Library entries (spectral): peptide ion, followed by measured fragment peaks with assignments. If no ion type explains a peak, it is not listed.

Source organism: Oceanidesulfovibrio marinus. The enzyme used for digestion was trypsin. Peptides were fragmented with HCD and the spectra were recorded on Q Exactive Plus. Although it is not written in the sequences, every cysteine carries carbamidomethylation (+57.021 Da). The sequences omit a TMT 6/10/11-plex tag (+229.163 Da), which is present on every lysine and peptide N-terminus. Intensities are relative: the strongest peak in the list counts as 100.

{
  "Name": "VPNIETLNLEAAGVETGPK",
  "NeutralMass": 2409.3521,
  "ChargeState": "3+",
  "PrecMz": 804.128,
  "peaks": [[102.055, 8, "immonium E"], [157.097, 7, "int GV"], [200.140, 7, "int NI-CO"], [215.140, 7, "int TL"], [228.135, 30, "int NI"], [229.118, 6, "int VE"], [230.170, 22, "cleaved tag"], [237.168, 7, "y2++"], [243.134, 15, "int IE"], [301.244, 4, "a1"], [314.171, 10, "int LEA"], [329.182, 18, "int TLN"], [329.239, 32, "b1"], [357.177, 18, "int NIE"], [376.276, 34, "y1"], [428.215, 8, "int NLEA"], [473.329, 100, "y2"], [530.350, 97, "y3"], [540.335, 10, "b3"], [631.398, 70, "y4"], [653.419, 18, "b4"], [742.431, 18, "y5-H2O"], [760.441, 65, "y5"], [782.464, 37, "b5"], [859.510, 17, "y6"], [865.499, 16, "b6-H2O"], [883.509, 30, "b6"], [898.521, 5, "y7-H2O"], [916.531, 47, "y7"], [978.590, 5, "b7-H2O"], [987.569, 17, "y8"], [996.594, 29, "b7"], [1058.605, 12, "y9"], [1110.639, 26, "b8"], [1187.649, 6, "y10"], [1223.725, 9, "b9"], [1352.764, 8, "b10"], [1423.801, 5, "b11"]]
}
Match confidence: very high

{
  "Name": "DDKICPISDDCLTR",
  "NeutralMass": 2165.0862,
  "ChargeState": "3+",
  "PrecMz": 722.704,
  "peaks": [[133.043, 8, "immonium C(cam)"], [175.119, 54, "y1"], [230.170, 93, "cleaved tag"], [259.139, 15, "y2-NH3"], [345.197, 29, "b1"], [409.244, 19, "b3++"], [460.223, 58, "b2"], [465.786, 39, "b4++"], [538.754, 7, "y9++"], [545.801, 100, "b5++"], [549.281, 79, "y4"], [594.327, 13, "b6++"], [650.869, 42, "b7++"], [664.307, 48, "y5"], [694.386, 11, "b8++"], [716.694, 18, "p-H2O+++"], [751.898, 53, "b9++"], [809.412, 76, "b10++"], [853.942, 46, "y12++"], [866.367, 34, "y7"], [889.430, 18, "b11++"], [911.456, 14, "y13++"], [911.957, 20, "y13++ 13C"], [945.965, 7, "b12++"], [1076.503, 55, "y9"], [1236.530, 20, "y10"]]
}
Match confidence: very high